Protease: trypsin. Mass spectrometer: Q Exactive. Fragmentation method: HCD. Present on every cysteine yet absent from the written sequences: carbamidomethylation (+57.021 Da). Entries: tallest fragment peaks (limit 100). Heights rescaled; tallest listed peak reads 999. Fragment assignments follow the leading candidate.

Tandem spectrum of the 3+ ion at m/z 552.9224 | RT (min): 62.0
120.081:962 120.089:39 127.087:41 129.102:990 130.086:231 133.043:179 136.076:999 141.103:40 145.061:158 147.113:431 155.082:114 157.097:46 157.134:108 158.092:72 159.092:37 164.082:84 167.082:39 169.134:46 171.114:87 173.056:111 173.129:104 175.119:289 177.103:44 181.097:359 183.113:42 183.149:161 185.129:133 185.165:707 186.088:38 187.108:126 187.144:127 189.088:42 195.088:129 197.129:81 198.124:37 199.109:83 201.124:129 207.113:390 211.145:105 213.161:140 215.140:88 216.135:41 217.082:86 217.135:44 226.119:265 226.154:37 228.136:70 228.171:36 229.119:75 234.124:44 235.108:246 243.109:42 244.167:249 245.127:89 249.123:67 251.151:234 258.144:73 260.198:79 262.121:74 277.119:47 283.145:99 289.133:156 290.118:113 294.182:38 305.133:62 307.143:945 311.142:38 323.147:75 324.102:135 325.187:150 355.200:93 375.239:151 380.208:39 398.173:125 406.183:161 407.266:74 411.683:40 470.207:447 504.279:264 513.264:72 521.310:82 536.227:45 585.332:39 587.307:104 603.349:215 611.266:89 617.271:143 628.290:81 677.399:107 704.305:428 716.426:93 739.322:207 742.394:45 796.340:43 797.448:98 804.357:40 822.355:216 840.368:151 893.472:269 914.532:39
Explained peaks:
147.113 y1
307.143 y2
470.207 y3
617.271 y4
704.305 y5
173.056 b2
611.266 b6
739.322 b7
840.368 b8
129.102 y1-H2O
130.086 y1-NH3
289.133 y2-H2O
290.118 y2-NH3
536.227 b5-H2O
822.355 b8-H2O
411.683 b8-H2O 2+
145.061 a2
323.147 HGQ internal
398.173 SFY internal
120.081 F immonium
133.043 C(cam) immonium
136.076 Y immonium
Best hit: N[Deamidated]GMLHGQTISFYCK - confident, 99%
Formula: C72H109N19O22S2
Monoisotopic mass: 1655.7436 Da
Mass error: +1.1 ppm
Bonds covered: 9 of 13
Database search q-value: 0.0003
Residues the ladder does not order: N1-G2, M3-G6